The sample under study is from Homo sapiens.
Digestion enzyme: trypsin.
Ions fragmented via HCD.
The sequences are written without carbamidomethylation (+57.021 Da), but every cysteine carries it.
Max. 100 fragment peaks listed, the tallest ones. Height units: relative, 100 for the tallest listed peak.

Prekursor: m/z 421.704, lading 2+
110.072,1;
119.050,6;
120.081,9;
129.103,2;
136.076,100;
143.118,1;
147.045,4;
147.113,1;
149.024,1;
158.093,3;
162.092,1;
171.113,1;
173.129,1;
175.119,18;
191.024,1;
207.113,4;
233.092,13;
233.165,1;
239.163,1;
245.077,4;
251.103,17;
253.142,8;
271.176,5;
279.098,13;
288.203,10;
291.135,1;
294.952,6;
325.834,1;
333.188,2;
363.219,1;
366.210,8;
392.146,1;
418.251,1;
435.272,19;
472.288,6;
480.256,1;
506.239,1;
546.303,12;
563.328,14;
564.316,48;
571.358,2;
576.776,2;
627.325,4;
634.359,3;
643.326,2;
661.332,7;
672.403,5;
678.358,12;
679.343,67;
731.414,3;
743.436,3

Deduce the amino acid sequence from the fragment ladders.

The precursor has m/z 421.704 and charge 2+, which gives a neutral mass of 841.393 Da.

Starting from water plus a proton (19.018), the y series reads from the C-terminus:
y1 175.119: +156.101 = R
y2 288.203: +113.084 = L/I
y3 435.272: +147.069 = F
y4 564.316: +129.044 = tentatively E
y5 679.343: +115.027 = D
From: last y ion; to: whole peptide (MH+); difference: 163.06 = Y

Together the steps give YD[129.044]FLR, with each open stretch written as its mass. L is written for L/I.

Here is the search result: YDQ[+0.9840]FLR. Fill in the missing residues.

Q[+0.9840] accounts for the 129.044 gap (calc. 129.043).
Calculated mass 841.397 Da; observed 841.393 Da.

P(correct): 0.98
Peak annotations: 136.076 immonium Y; 679.343 y(5); 564.316 y(4); 435.272 y(3); 175.119 y(1); 251.103 a(2); 279.098 b(2); 546.303 y(4)-H2O; 288.203 y(2); 120.081 immonium F; 661.332 y(5)-H2O; 271.176 y(2)-NH3; 245.077 int. DQ[+0.9840]; 158.093 y(1)-NH3; 392.146 int. DQ[+0.9840]F